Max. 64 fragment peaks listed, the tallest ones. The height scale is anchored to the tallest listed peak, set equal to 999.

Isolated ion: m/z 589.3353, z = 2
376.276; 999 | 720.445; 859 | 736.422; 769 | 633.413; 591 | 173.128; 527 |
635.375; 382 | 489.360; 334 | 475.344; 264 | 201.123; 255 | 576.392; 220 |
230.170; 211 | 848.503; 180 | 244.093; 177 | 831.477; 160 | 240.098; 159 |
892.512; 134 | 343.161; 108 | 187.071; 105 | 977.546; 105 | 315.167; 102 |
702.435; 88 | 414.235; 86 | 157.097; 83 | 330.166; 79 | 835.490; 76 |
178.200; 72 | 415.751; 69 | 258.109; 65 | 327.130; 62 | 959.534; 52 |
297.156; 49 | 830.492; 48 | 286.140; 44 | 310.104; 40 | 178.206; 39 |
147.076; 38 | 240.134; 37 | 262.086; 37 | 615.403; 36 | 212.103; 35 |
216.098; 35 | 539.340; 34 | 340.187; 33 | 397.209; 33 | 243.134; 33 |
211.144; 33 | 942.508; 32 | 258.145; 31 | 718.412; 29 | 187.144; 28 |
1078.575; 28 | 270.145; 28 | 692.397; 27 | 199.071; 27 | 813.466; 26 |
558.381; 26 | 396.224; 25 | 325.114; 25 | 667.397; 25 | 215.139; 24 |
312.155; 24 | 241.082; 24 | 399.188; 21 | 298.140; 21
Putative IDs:
1) SLEQSGSLK[TMT6plex] - 0.99
Modified residues: a TMT 6/10/11-plex tag on K9; Molecular formula: C47[13C]4H89N12[15N]O18; Mass error: +0.6 ppm; Explained intensity: 62%; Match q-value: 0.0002; Order not fixed by the main ion series: S1-L2
Explained peaks: 173.128: a(2)+; 201.123: b(2)+; 215.139: internal-LE-CO; 216.098: internal-QS; 230.170: cleaved tag; 240.098: internal-EQ-H2O; 240.134: internal-GSL-H2O; 243.134: internal-LE; 258.109: internal-EQ; 258.145: internal-GSL; 312.155: b(3)-H2O+; 330.166: b(3)+; 376.276: y(1)+; 415.751: y(6)-H2O++; 489.360: y(2)+; 558.381: y(3)-H2O+; 576.392: y(3)+; 615.403: y(4)-H2O+; 633.413: y(4)+; 702.435: y(5)-H2O+; 720.445: y(5)+; 830.492: y(6)-H2O+; 831.477: y(6)-NH3+; 848.503: y(6)+; 959.534: y(7)-H2O+; 977.546: y(7)+

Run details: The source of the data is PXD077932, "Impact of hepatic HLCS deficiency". The sample was prepared from Mus musculus. Study of how liver-specific loss of the biotin ligase Hlcs, which removes all biotin-dependent carboxylation, changes the liver proteome. Livers of 24 h fasted Hlcs floxed mice injected with eGFP (control) or iCre virus were pooled in one TMT 10-plex set and fractionated into 24 fractions. Sample details: run type: fraction series; material: liver; genotype: Hlcs floxed; time: 24 h fasted; tmt mix: eGFP-injected control and iCre-injected Hlcs liver knockout; fraction: 12. The peptides come from proteins digested with trypsin. Instrument: Orbitrap Fusion Lumos (fragmentation by HCD).